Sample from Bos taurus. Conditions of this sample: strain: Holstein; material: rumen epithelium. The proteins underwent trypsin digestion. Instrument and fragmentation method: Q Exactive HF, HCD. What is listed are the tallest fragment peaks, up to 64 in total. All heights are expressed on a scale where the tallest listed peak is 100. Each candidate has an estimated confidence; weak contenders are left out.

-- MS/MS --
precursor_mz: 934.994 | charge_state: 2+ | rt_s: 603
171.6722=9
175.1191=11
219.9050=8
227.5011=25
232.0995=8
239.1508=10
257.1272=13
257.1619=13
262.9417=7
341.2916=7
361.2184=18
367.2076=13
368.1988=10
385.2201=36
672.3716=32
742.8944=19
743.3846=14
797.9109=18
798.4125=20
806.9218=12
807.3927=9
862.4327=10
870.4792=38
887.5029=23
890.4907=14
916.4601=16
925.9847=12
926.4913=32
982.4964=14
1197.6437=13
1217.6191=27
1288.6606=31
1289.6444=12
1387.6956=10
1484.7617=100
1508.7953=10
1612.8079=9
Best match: KQQPVAGSADSKPVDVSR
Posterior probability: 99%
Also possible: none
Modifications: none
Formula: C78H133N25O28
Theoretical neutral mass: 1867.9752 Da
Bond coverage: 9 of 17
From protein: Aminoacyl tRNA synthetase complex interacting multifunctional protein 1 (AIMP1, Q3ZBX5)
Location: 147-164
Taxon: Bos taurus
Observed mass: 1867.973 Da
Ions assigned:
y1: 175.1191
b2-18: 239.1508
int QQ: 257.1272
b2: 257.1619
y3: 361.2184
b3-18: 367.2076
b3-17: 368.1988
b3: 385.2201
y6: 672.3716
y15^2+: 742.8944
y16-18^2+: 797.9109
y16-17^2+: 798.4125
y16^2+: 806.9218
y17-17^2+: 862.4327
y8-17: 870.4792
y8: 887.5029
p-18^2+: 925.9847
p-17^2+: 926.4913
b10: 982.4964
b12: 1197.6437
y12: 1217.6191
y13: 1288.6606
y14: 1387.6956
y15: 1484.7617
b15: 1508.7953
y16: 1612.8079